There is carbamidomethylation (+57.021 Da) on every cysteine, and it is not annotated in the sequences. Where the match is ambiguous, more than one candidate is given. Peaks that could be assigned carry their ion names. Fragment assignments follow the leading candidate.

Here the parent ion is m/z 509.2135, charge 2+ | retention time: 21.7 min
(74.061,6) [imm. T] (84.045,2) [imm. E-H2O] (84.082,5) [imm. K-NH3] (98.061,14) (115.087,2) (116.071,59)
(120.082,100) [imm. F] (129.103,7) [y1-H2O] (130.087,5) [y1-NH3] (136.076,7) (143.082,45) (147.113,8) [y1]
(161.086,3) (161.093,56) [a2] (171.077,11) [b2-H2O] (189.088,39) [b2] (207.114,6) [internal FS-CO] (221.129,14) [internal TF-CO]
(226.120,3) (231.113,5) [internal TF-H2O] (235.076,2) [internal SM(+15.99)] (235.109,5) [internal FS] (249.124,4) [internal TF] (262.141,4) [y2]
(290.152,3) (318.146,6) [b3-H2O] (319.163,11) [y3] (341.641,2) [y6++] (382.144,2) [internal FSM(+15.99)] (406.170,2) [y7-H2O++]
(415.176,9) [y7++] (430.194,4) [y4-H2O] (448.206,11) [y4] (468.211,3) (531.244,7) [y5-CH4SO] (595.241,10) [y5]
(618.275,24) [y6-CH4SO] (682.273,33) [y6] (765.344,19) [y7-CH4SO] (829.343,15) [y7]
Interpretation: STFSM(+15.99)EGDK
Match probability: 99%
Modified residues: oxidation on M5; Molecular formula: C41H64N10O18S; Monoisotopic mass: 1016.4121 Da; Share of listed intensity explained: 76%; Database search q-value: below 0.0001; Order not shown by the fragments: S1-T2

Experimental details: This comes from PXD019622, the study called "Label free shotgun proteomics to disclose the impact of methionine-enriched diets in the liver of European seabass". The origin of the sample is Dicentrarchus labrax. The sample: material: liver; time: 85 days of feeding. The protease here was trypsin. MS/MS acquired on Q Exactive.